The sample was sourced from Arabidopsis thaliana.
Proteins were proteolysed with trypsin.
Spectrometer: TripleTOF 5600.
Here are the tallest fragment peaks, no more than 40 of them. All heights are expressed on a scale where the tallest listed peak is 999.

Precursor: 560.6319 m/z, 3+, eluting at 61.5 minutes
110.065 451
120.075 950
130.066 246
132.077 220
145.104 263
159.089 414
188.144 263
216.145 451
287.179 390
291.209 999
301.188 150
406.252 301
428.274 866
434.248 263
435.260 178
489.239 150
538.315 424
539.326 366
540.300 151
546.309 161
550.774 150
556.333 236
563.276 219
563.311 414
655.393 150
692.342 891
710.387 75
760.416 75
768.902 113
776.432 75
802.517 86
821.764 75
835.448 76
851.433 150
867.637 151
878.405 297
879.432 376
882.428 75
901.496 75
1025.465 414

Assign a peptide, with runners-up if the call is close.
(itraq4)-AAFEEWFVQHK(itraq4)
Estimated confidence: 99%
Next best: none

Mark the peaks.
291.209 -> y1, 428.274 -> y2, 556.333 -> y3, 655.393 -> y4, 216.145 -> b1, 287.179 -> b2, 434.248 -> b3, 692.342 -> b5, 878.405 -> b6, 1025.465 -> b7, 538.315 -> y3-18, 550.774 -> y7-17^2, 406.252 -> a3, 159.089 -> immonium W

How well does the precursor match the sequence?
The computed m/z is 560.6310; the error is therefore +1.6 ppm.

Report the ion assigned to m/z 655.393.
The ion y4 gives the peak at m/z 655.393; it corresponds to the last 4 residues (VQHK), charge 1+.

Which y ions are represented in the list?
y1, y2, y3 and y4.